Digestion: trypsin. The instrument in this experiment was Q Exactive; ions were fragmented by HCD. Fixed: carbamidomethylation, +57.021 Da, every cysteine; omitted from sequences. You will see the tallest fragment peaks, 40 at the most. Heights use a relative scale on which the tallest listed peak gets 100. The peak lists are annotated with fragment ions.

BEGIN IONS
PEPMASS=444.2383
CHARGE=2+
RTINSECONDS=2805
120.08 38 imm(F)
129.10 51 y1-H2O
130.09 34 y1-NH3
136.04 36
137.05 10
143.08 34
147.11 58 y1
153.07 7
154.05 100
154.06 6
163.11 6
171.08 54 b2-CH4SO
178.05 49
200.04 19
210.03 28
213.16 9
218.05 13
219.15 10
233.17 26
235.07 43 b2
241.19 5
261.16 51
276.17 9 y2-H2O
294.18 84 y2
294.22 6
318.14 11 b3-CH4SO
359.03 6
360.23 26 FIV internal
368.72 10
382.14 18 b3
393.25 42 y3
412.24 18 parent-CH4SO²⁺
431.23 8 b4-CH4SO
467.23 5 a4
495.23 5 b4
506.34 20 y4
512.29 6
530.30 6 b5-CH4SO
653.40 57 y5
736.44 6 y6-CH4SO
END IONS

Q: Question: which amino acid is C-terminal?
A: K = lysine.

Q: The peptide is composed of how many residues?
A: Its length is 7 residues.

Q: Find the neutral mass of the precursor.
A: Applying (m/z − 1.00728) × 2 yields 886.462 Da.

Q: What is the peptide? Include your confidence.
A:
* SM[Oxidation]FIVFK 0.99

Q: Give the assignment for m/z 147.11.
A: Peak at m/z 147.11, assigned y1: the last residue (K), charge 1+.

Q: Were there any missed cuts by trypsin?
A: There are none.

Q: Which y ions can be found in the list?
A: y1, y2, y3, y4 and y5.

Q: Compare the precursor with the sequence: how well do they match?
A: Compared with the calculated m/z (444.2384), the error amounts to -0.2 ppm.